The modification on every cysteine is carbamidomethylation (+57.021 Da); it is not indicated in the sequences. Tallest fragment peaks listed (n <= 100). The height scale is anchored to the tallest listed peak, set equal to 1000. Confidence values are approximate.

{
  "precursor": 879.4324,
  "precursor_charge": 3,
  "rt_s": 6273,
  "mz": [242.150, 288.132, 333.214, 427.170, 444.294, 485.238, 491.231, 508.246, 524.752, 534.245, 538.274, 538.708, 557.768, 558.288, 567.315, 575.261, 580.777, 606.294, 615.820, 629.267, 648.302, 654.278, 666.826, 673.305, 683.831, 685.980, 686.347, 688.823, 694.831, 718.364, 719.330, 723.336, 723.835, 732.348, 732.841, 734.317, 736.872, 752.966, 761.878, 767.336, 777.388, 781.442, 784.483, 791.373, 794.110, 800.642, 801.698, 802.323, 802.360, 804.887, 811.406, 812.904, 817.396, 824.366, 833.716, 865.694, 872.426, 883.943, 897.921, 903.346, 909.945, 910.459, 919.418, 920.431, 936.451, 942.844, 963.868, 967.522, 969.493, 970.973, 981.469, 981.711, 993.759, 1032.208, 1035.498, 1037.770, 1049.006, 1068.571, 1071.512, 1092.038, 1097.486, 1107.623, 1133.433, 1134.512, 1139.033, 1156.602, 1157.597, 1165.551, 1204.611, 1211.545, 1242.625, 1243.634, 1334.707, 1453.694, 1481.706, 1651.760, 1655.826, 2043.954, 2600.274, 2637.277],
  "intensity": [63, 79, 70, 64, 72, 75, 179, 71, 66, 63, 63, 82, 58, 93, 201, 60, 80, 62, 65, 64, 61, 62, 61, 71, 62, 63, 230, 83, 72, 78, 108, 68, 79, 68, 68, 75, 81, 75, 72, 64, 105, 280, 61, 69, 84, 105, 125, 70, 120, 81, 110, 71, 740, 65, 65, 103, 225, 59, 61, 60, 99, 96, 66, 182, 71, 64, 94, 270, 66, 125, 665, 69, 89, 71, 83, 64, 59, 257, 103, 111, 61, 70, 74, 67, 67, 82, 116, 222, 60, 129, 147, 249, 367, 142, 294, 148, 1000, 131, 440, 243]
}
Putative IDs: {"KPDGSFSVYPSTQSSTWLTAYVSK": "99%"}
Mods: none | Chemical formula: C120H178N28O39 | Precursor mass error: -2.0 ppm | Share of listed intensity explained: 36% | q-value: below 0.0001 | Neutral mass: 2635.275 Da
Fragment ions: 1655.826 y15+; 981.469 b9+; 1481.706 b14+; 781.442 y7+; 967.522 y8+; 1068.571 y9+; 1165.551 b11+; 567.315 y5+; 491.231 b9++; 1651.760 b16-H2O+; 1242.625 y11+; 1453.694 a14+; 719.330 b7+; 909.945 y16++; 688.823 b13-H2O++; 1035.498 b19++; 485.238 b5+; 333.214 y3+; 732.348 b14-H2O++; 732.841 b14-NH3++; 919.418 b17-H2O++

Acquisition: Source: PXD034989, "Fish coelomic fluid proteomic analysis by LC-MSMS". The proteins underwent trypsin digestion. Measured on timsTOF Pro.